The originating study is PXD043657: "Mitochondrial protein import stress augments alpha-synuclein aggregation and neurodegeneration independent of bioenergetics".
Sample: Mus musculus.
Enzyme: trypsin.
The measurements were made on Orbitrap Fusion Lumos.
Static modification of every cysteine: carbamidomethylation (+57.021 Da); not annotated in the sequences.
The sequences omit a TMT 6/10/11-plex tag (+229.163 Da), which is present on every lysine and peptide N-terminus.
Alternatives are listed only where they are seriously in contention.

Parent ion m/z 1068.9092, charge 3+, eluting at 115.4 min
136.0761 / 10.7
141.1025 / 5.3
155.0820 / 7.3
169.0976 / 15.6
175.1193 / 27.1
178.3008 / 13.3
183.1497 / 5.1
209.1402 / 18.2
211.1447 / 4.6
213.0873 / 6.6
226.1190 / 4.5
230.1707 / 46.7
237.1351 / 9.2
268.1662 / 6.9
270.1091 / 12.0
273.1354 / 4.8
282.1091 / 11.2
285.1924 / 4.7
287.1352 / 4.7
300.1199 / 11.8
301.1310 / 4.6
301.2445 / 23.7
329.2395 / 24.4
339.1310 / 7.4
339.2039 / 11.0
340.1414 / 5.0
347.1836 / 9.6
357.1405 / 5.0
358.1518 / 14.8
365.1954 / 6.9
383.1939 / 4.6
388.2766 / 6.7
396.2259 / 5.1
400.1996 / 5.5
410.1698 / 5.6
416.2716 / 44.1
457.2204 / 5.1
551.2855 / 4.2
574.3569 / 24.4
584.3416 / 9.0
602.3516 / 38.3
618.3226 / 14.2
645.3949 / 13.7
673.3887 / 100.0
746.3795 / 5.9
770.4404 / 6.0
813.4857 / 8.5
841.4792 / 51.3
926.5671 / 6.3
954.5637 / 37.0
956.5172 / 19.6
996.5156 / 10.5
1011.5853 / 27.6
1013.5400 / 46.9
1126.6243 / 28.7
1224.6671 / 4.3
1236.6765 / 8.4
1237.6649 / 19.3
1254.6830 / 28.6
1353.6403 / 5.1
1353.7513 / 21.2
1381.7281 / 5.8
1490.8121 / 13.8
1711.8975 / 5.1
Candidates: {"VSWAPALGPDSALGYHVQLGPLQGGSLER": "confident, 99%"}
Modifications: only the fixed ones
Molecular formula: C142[13C]4H227N38[15N]O42
Protein: von Willebrand factor A domain-containing protein 1 (Vwa1, Q8R2Z5)
Measured neutral mass: 3203.706 Da
Ion assignments:
136.0761 / 10.7 = imm(Y)
141.1025 / 5.3 = int(AP-CO)
155.0820 / 7.3 = int(GP)
169.0976 / 15.6 = int(AP)
175.1193 / 27.1 = y(1)
178.3008 / 13.3 = none
183.1497 / 5.1 = int(PL-CO)
209.1402 / 18.2 = int(HV-CO)
211.1447 / 4.6 = int(PL)
213.0873 / 6.6 = int(PD)
226.1190 / 4.5 = none
230.1707 / 46.7 = cleaved tag
237.1351 / 9.2 = int(HV)
268.1662 / 6.9 = int(LGP)
270.1091 / 12.0 = int(GPD)
273.1354 / 4.8 = int(YH-CO)
282.1091 / 11.2 = int(PDS-H2O)
285.1924 / 4.7 = none
287.1352 / 4.7 = y(2)-NH3
300.1199 / 11.8 = int(PDS)
301.1310 / 4.6 = int(YH)
301.2445 / 23.7 = a(1)
329.2395 / 24.4 = b(1)
339.1310 / 7.4 = none
339.2039 / 11.0 = int(PLQ)
340.1414 / 5.0 = none
347.1836 / 9.6 = none
357.1405 / 5.0 = int(GPDS)
358.1518 / 14.8 = int(GYH)
365.1954 / 6.9 = int(HVQ)
383.1939 / 4.6 = int(LGPD)
388.2766 / 6.7 = a(2)
396.2259 / 5.1 = int(QLGP)
400.1996 / 5.5 = int(YHV)
410.1698 / 5.6 = none
416.2716 / 44.1 = b(2)
457.2204 / 5.1 = int(GYHV)
551.2855 / 4.2 = int(PALGPD)
574.3569 / 24.4 = a(3)
584.3416 / 9.0 = b(3)-H2O
602.3516 / 38.3 = b(3)
618.3226 / 14.2 = y(6)
645.3949 / 13.7 = a(4)
673.3887 / 100.0 = b(4)
746.3795 / 5.9 = y(7)
770.4404 / 6.0 = b(5)
813.4857 / 8.5 = a(6)
841.4792 / 51.3 = b(6)
926.5671 / 6.3 = a(7)
954.5637 / 37.0 = b(7)
956.5172 / 19.6 = y(9)
996.5156 / 10.5 = y(10)-NH3
1011.5853 / 27.6 = b(8)
1013.5400 / 46.9 = y(10)
1126.6243 / 28.7 = y(11)
1224.6671 / 4.3 = none
1236.6765 / 8.4 = y(12)-H2O
1237.6649 / 19.3 = y(12)-NH3
1254.6830 / 28.6 = y(12)
1353.6403 / 5.1 = none
1353.7513 / 21.2 = y(13)
1381.7281 / 5.8 = b(12)
1490.8121 / 13.8 = y(14)
1711.8975 / 5.1 = none